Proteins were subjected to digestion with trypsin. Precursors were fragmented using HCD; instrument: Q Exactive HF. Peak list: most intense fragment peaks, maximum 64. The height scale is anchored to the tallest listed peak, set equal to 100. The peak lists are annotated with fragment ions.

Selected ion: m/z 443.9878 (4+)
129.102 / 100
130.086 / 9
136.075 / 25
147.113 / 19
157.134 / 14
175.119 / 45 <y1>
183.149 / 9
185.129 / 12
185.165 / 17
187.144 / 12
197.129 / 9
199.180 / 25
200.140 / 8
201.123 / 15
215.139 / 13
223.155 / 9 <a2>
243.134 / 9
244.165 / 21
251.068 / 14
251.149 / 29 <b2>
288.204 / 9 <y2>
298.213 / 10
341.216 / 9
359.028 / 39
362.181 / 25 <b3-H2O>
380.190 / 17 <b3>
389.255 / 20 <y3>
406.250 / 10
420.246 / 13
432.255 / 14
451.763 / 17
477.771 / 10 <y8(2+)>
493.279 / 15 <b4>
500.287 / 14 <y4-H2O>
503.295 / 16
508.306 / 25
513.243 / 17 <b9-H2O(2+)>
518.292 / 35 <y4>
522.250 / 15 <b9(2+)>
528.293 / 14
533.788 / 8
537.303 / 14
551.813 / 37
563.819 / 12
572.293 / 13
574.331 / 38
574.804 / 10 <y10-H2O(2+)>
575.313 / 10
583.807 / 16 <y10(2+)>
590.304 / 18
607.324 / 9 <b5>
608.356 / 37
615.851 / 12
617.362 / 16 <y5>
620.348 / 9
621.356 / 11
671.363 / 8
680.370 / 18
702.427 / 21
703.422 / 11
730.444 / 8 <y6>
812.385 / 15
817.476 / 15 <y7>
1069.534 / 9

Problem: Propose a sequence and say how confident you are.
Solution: HLELNPDHSIVETLR - almost certain, 99%

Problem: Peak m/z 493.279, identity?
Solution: m/z 493.279, ion b4, the first 4 residues (HLEL), charge 1+.

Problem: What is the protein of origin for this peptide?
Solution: Histidine kinase/HSP90-like ATPase domain-containing protein (pdam_00020440, A0A3M6UM75, Pocillopora damicornis), residues 631 to 645; number of other genes with the same peptide: 1.

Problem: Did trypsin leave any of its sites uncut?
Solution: The peptide contains none.